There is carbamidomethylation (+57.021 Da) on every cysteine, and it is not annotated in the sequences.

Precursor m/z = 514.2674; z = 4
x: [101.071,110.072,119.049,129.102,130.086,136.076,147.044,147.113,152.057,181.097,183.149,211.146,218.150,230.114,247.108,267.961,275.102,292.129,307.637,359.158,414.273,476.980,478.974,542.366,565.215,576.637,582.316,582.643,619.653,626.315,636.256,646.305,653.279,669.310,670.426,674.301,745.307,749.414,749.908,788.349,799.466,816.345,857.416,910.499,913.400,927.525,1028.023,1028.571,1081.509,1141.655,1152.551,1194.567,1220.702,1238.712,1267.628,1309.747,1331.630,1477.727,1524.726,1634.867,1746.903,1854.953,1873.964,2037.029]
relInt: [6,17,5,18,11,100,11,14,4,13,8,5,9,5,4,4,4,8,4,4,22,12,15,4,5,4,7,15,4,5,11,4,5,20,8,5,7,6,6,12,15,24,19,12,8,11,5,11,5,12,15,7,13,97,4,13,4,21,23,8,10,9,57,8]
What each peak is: y1 = 147.113; y2 = 218.150; y4 = 414.273; y5 = 542.366; y6 = 670.426; y7 = 799.466; y8 = 927.525; y9 = 1028.571; y10 = 1141.655; y11 = 1238.712; y12 = 1309.747; y14 2+ = 749.414; y15 = 1634.867; b2 = 292.129; b5 2+ = 307.637; b6 = 745.307; b7 = 816.345; b8 = 913.400; y1-H2O = 129.102; y1-NH3 = 130.086; y8-NH3 = 910.499; y11-H2O = 1220.702; y17-NH3 = 1873.964; b2-NH3 = 275.102; a7 = 788.349; internal-PL-CO = 183.149; internal-PL = 211.146; internal-TQ = 230.114; internal-TQE = 359.158; imm Q = 101.071; imm H = 110.072; imm Y = 136.076
Match: YQQHGMAPLTQEQKPVAK (0.99)
Modifications: none; Theoretical neutral mass: 2053.0415 Da; Matched intensity: 66%; Backbone bonds with an ion: 15 of 17; Precursor neutral mass: 2053.040 Da

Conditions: Organism(s): Escherichia coli. The sample: strain: chi1488 (minicell-producing); material: minicells (cell poles); extract: anti-GFP pull-down of MS2-GFP-bound RNA, on-bead tryptic digest. Proteolysis: trypsin. The instrument used was Q Exactive Plus. These are deconvoluted peaks, so an ion of higher charge, the precursor included, can appear at its 1+ m/z.